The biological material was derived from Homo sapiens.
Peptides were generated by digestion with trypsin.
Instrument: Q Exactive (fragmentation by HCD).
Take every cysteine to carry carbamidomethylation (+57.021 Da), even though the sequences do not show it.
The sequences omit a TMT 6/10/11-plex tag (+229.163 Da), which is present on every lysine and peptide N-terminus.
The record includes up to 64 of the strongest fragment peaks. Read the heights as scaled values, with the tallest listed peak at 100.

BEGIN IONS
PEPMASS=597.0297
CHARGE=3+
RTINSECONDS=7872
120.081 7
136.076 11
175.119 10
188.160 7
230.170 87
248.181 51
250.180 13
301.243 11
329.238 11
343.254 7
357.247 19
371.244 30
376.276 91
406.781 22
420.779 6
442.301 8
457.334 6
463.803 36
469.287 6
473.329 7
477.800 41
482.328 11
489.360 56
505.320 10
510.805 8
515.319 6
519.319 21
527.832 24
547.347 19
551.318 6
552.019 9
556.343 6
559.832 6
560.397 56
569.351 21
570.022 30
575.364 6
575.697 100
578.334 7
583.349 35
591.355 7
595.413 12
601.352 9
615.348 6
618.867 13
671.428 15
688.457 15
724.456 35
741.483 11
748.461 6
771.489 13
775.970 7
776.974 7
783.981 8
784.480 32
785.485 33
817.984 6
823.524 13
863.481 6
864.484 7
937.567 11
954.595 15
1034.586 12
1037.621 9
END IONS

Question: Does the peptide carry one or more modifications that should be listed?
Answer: Yes, record oxidation on M7.

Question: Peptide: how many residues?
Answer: Its length is 11 residues.

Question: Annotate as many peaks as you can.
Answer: y1 +K 376.276; y2 +L 489.360; y3 +A 560.397; y4 +Q 688.457; b1 +L 343.254; b2++ +R 250.180; b4 +LE 741.483; b4++ 371.244; b5++ +V 420.779; b6 +N 954.595; b6++ 477.800; b7++ +M[+15.9949] 551.318; b8++ +Q 615.348; y4-NH3 671.428; y5-CH4SO 771.489; b2-NH3 482.328; b3-NH3 595.413; b4-NH3 724.456; b5-NH3 823.524; b6-NH3 937.567; b6-NH3++ 469.287; precursor-CH4SO+++ 575.697; precursor-NH3+++ 591.355; whole tag 230.170

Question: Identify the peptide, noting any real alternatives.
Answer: LRLEVNM[+15.9949]QALK
Match probability: 99%
Other candidates: none

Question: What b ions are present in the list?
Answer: b1, b2, b4, b5, b6, b7 and b8.